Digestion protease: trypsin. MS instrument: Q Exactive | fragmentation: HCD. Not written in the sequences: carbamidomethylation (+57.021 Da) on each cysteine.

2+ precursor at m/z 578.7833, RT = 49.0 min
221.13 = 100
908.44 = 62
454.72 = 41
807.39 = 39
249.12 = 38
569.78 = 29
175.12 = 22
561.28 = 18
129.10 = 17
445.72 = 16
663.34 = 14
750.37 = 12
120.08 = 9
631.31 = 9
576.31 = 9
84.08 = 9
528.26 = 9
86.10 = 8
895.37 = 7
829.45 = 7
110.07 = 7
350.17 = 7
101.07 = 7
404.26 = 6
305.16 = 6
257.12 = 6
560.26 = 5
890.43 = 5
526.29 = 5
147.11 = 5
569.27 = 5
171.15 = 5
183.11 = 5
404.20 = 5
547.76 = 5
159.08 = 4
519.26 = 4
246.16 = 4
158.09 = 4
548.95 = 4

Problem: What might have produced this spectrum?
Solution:
  TFTGSSGDTKR (0.99)

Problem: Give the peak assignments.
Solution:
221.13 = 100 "a2"
908.44 = 62 "y9"
454.72 = 41 "y9 2+"
807.39 = 39 "y8"
249.12 = 38 "b2"
569.78 = 29 "precursor-H2O 2+"
175.12 = 22 "y1"
561.28 = 18 "?"
129.10 = 17 "?"
445.72 = 16 "y9-H2O 2+"
663.34 = 14 "y6"
750.37 = 12 "y7"
120.08 = 9 "Imm-F"
631.31 = 9 "?"
576.31 = 9 "y5"
84.08 = 9 "Imm-K-NH3"
528.26 = 9 "y10 2+"
86.10 = 8 "?"
895.37 = 7 "?"
829.45 = 7 "?"
110.07 = 7 "?"
350.17 = 7 "b3"
101.07 = 7 "?"
404.26 = 6 "y3"
305.16 = 6 "?"
257.12 = 6 "?"
560.26 = 5 "?"
890.43 = 5 "y9-H2O"
526.29 = 5 "?"
147.11 = 5 "?"
569.27 = 5 "?"
171.15 = 5 "?"
183.11 = 5 "?"
404.20 = 5 "y8 2+"
547.76 = 5 "?"
159.08 = 4 "internal-TG"
519.26 = 4 "?"
246.16 = 4 "?"
158.09 = 4 "y1-NH3"
548.95 = 4 "?"

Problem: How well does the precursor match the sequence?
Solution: The computed m/z is 578.7833; the error is therefore 0.0 ppm.